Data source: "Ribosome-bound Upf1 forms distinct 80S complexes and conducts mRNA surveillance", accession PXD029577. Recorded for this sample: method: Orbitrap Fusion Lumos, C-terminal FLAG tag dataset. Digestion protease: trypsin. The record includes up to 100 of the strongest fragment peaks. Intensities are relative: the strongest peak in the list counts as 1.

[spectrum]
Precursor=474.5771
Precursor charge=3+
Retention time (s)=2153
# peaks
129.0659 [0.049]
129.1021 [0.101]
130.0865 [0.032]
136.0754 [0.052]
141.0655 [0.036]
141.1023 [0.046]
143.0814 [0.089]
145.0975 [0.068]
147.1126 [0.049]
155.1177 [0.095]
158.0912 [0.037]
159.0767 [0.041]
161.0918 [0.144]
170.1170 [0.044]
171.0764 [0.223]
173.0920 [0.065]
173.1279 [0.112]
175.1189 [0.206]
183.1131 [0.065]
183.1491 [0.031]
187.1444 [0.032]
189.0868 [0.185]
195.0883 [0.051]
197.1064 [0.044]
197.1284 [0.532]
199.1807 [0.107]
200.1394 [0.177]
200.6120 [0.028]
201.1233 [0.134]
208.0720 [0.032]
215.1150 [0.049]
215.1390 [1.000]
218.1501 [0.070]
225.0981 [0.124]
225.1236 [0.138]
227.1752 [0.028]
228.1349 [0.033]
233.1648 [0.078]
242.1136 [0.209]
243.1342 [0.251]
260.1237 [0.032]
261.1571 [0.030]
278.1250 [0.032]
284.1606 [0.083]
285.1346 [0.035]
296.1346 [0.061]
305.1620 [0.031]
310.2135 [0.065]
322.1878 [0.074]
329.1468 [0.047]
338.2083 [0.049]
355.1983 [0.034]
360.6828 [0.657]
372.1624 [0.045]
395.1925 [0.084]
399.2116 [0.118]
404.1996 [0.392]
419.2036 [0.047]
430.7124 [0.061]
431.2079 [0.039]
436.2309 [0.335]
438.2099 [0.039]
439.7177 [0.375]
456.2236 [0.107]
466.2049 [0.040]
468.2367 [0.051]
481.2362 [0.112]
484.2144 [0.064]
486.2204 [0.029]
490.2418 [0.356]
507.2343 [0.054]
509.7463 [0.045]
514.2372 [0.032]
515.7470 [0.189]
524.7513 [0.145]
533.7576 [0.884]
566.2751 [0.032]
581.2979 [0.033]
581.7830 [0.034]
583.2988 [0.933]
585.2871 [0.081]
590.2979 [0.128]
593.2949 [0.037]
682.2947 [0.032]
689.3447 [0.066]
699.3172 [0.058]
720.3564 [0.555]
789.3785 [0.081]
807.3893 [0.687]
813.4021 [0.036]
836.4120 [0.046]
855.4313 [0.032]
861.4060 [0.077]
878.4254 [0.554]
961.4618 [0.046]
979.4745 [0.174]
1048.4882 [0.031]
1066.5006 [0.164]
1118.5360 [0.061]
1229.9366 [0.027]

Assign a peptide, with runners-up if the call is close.
ELISTASHFNFR 99%

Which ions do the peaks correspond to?
175.1189 = y1, 322.1878 = y2, 436.2309 = y3, 583.2988 = y4, 720.3564 = y5, 360.6828 = y5^2, 807.3893 = y6, 404.1996 = y6^2, 878.4254 = y7, 439.7177 = y7^2, 979.4745 = y8, 490.2418 = y8^2, 1066.5006 = y9, 533.7576 = y9^2, 590.2979 = y10^2, 243.1342 = b2, 158.0912 = y1-17, 305.1620 = y2-17, 419.2036 = y3-17, 566.2751 = y4-17, 789.3785 = y6-18, 395.1925 = y6-18^2, 861.4060 = y7-17, 430.7124 = y7-18^2, 431.2079 = y7-17^2, 961.4618 = y8-18, 481.2362 = y8-18^2, 1048.4882 = y9-18, 524.7513 = y9-18^2, 581.2979 = y10-18^2, 581.7830 = y10-17^2, 225.1236 = b2-18, 338.2083 = b3-18, 215.1390 = a2, 141.0655 = internal-AS-18, 145.0975 = internal-TA-28, 159.0767 = internal-AS, 161.0918 = internal-ST-28, 171.0764 = internal-ST-18, 173.0920 = internal-TA, 173.1279 = internal-IS-28, 183.1131 = internal-IS-18, 189.0868 = internal-ST, 199.1807 = internal-LI-28, 201.1233 = internal-IS, 225.0981 = internal-SH, 227.1752 = internal-LI, 242.1136 = internal-STA-18, 260.1237 = internal-STA, 278.1250 = internal-ASH-18, 285.1346 = internal-HF, 296.1346 = internal-ASH

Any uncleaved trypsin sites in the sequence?
Zero missed sites.

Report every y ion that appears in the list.
y1, y2, y3, y4, y5, y6, y7, y8, y9 and y10.